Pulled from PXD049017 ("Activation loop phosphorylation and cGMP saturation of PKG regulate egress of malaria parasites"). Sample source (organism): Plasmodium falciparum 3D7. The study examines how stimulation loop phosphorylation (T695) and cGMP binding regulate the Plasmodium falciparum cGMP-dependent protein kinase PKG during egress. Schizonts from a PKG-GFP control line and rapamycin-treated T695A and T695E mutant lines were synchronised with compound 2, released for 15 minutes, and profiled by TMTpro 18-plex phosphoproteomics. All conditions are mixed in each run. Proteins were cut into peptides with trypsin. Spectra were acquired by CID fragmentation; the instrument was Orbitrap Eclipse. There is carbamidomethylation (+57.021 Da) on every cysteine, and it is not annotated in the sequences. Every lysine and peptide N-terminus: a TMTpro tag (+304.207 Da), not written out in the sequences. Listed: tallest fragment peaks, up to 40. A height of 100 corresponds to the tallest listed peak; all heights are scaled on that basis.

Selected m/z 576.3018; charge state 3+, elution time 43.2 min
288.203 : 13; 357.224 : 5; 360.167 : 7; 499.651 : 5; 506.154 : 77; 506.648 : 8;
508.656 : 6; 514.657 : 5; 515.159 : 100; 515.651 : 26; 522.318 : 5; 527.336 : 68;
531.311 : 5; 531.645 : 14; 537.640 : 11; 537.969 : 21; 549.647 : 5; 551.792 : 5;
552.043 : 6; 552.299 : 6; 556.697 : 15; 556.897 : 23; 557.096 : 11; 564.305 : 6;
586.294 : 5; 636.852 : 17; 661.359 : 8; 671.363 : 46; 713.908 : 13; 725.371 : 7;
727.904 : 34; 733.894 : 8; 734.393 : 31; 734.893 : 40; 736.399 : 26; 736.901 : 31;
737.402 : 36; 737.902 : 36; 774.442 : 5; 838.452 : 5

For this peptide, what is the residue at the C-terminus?
Arginine, i.e. R.

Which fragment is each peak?
288.203 -> y2 +LR, 661.359 -> b3 +NNQ, 774.442 -> b4 +L, 522.318 -> b6^2+ +IR, 636.852 -> b8^2+ +ND, 357.224 -> y3-H3PO4, 586.294 -> y5-H3PO4, 671.363 -> b9-H3PO4^2+, 727.904 -> b10-H3PO4^2+

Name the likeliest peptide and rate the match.
NNQLIRNDS[Phospho]LR, 99%